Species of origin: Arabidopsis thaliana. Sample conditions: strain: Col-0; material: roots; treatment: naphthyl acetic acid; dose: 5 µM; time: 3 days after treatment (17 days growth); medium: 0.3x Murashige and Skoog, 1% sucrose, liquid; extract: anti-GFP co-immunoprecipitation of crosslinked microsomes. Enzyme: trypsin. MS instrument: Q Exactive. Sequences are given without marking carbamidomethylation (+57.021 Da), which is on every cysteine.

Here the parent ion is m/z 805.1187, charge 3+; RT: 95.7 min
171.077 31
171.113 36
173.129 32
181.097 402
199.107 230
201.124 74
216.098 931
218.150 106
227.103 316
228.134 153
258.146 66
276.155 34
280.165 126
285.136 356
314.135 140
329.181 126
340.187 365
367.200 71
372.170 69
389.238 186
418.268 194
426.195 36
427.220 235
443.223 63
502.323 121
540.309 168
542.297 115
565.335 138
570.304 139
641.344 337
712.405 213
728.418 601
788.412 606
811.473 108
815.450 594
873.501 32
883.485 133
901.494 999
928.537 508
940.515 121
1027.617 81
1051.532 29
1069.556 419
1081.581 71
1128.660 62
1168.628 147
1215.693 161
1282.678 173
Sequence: FHSVVAFLPTVSTVLSPEIIEK
Match confidence: 99%
Formula: C114H181N25O32; Theoretical neutral mass: 2412.3304 Da; Error: +1.6 ppm; Explained intensity: 67%; Bond coverage: 15 of 21; Order not shown by the fragments: F1-H2, P9-V11, P17-E18, E21-K22
Ions assigned: y2 at 276.155 | y3 at 389.238 | y4 at 502.323 | y6 at 728.418 | y7 at 815.450 | y8 at 928.537 | y9 at 1027.617 | y10 at 1128.660 | y11 at 1215.693 | b2 at 285.136 | b3 at 372.170 | b5 at 570.304 | b6 at 641.344 | b7 at 788.412 | b8 at 901.494 | y2-H2O at 258.146 | b8-H2O at 883.485 | b10-H2O at 1081.581 | a8 at 873.501 | internal-VA at 171.113 | internal-TV-CO at 173.129 | internal-PT-H2O at 181.097 | internal-PT at 199.107 | internal-TV at 201.124 | internal-PE at 227.103 | internal-SPE at 314.135 | internal-PEI at 340.187 | internal-LSPE at 427.220
Likely also present: TNLNVEEVFFSIAK [z=2] - b2 at 216.098 | y2 at 218.150 | b3 at 329.181 | y4 at 418.268 | b4 at 443.223 | b5 at 542.297 | y5 at 565.335 | y6 at 712.405 | y7 at 811.473 | y8 at 940.515 | y9 at 1069.556 | y10 at 1168.628 | y11 at 1282.678